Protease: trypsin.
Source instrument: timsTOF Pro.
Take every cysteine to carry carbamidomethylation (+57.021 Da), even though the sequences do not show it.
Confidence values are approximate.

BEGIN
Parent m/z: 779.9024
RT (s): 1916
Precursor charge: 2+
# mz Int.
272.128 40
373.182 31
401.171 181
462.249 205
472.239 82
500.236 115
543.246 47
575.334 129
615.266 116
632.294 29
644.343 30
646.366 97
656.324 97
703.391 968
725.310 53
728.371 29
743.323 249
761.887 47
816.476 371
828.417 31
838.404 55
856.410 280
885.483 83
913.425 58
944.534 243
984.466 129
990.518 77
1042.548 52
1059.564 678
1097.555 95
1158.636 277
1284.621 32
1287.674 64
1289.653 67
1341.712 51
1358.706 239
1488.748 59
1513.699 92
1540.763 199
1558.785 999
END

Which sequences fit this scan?
AEAEVDQIGAIWTR
Reliability: near certain, 99%

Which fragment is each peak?
b3 = 272.128 | b4 = 401.171 | y3 = 462.249 | a5 = 472.239 | b5 = 500.236 | y4 = 575.334 | b6 = 615.266 | y11^2 = 644.343 | y5 = 646.366 | y6 = 703.391 | b7-H2O = 725.310 | b7 = 743.323 | y7 = 816.476 | a8 = 828.417 | b8-H2O = 838.404 | b8 = 856.410 | b9 = 913.425 | y8 = 944.534 | b10 = 984.466 | y9-NH3 = 1042.548 | y9 = 1059.564 | b11 = 1097.555 | y10 = 1158.636 | y11 = 1287.674 | y12 = 1358.706 | prec = 1558.785